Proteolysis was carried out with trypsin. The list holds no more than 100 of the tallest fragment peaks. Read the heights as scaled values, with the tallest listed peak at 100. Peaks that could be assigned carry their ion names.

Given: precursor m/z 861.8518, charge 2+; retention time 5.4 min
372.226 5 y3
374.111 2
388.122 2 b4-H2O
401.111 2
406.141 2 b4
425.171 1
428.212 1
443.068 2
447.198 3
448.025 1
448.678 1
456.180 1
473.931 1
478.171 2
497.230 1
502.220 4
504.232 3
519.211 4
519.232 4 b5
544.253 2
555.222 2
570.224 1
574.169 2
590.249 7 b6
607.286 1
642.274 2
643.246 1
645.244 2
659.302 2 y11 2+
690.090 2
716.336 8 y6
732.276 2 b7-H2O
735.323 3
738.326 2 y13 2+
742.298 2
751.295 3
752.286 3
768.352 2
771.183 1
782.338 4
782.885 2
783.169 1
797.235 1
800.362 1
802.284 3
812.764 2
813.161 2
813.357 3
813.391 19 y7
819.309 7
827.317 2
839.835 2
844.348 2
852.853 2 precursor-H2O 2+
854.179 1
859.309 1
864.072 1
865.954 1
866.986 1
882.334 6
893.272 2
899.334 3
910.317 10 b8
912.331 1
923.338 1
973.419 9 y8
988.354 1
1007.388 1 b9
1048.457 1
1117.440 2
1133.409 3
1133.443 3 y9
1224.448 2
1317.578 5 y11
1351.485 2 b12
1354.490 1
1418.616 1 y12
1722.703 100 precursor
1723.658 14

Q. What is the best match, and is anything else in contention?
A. C(cam)SGTLAC(cam)C(cam)PPSC(cam)PQK
Match confidence: high, 99%
Runners-up: none close

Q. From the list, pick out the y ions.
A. y3, y6, y7, y8, y9, y11, y12 and y13.

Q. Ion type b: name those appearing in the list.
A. b4, b5, b6, b8, b9 and b12.

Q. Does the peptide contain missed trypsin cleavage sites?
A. Zero missed sites.